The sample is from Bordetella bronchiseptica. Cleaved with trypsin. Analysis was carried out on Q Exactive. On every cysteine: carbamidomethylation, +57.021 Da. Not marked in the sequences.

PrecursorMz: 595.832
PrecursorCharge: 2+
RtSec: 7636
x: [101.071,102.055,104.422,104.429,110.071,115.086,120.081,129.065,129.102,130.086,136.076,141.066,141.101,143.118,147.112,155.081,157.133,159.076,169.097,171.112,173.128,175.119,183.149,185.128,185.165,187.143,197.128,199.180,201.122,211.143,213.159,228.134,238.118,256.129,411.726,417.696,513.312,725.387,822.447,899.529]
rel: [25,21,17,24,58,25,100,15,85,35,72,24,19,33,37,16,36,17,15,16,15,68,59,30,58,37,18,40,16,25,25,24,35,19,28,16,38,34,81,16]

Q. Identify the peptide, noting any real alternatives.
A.
1. GTPLPPDLPAGR 99%

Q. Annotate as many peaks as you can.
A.
m/z 175.119: y1
m/z 513.312: y5
m/z 725.387: y7
m/z 822.447: y8
m/z 411.726: y8^2+
m/z 159.076: b2
m/z 256.129: b3
m/z 141.066: b2-18
m/z 238.118: b3-18
m/z 228.134: a3

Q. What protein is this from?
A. 4-hydroxythreonine-4-phosphate dehydrogenase PdxA (pdxA_1, A0ABR4RDN5), residues 78 to 89.

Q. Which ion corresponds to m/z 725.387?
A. The peak at m/z 725.387 is assigned to y7, which represents the last 7 residues (PDLPAGR), charge 1+.